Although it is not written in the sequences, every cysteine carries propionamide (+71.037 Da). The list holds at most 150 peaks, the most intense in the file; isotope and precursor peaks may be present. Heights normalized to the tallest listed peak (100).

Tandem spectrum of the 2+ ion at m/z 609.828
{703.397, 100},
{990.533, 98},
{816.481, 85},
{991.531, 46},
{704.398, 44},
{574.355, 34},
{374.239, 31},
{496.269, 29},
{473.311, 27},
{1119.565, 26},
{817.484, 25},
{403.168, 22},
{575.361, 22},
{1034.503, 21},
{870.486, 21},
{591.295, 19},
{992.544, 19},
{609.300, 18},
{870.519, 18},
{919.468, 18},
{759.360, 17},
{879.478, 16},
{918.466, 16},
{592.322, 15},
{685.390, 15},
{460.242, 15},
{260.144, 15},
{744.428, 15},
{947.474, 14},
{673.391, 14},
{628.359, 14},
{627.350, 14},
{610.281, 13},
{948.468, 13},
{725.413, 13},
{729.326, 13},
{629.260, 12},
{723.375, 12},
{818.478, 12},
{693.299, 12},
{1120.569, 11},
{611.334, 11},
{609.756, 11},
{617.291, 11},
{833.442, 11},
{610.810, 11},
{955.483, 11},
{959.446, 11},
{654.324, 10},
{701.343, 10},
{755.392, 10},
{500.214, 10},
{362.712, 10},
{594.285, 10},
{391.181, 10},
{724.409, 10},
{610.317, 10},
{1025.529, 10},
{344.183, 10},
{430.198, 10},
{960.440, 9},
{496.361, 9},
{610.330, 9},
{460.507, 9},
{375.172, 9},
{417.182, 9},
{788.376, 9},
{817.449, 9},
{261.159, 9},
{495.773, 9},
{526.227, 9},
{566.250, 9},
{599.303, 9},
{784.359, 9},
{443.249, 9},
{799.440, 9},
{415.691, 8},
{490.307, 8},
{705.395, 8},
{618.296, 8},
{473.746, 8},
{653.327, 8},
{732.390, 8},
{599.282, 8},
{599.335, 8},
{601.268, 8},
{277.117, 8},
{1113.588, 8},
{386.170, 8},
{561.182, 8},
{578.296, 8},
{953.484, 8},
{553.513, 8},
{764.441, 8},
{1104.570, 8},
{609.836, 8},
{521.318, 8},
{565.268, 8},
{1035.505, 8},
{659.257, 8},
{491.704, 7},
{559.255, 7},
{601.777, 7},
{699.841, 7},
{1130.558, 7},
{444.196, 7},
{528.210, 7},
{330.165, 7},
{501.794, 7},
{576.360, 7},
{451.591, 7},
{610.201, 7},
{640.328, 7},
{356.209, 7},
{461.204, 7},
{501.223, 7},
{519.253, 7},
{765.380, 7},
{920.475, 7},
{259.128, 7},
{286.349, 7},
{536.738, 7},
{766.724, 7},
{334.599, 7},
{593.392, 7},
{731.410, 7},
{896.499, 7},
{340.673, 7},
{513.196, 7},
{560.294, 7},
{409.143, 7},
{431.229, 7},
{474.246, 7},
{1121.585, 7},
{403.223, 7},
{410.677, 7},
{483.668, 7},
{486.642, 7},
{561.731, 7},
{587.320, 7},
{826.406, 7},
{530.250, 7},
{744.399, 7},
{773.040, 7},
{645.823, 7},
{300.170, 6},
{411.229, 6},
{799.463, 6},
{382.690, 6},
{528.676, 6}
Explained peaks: 261.159 y2, 330.165 internal ETV, 344.183 internal LET, 374.239 y3, 375.172 a3, 403.168 b3, 417.182 internal ECL, 443.249 internal LETV, 473.311 y4, 495.773 y8 2+, 560.294 y9 2+, 574.355 y5, 575.361 y5 iso1, 576.360 y5 iso2, 685.390 y6-H2O, 703.397 y6, 704.398 y6 iso1, 705.395 y6 iso2, 799.440 y7-NH3, 816.481 y7, 817.484 y7 iso1, 990.533 y8, 991.531 y8 iso1, 1119.565 y9, 1120.569 y9 iso1
Assignment: VECLETVLNK - 0.99
Modifications: only the fixed ones; Elemental formula: C52H91N13O18S; Bonds covered: 8 of 9; Source protein: AP-2 complex subunit alpha-1 (AP2A1, O95782); Taxon: Homo sapiens; Cleavage: one end was not made by the enzyme; Stretches of unproven order: N9-K10

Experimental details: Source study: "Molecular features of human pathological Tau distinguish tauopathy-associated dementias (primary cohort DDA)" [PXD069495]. Sample from Homo sapiens. The sample: material: cerebral cortex; clinical group: chronic traumatic encephalopathy; extract: sarkosyl-insoluble fraction. Proteins were digested with trypsin. Data were collected on timsTOF Pro.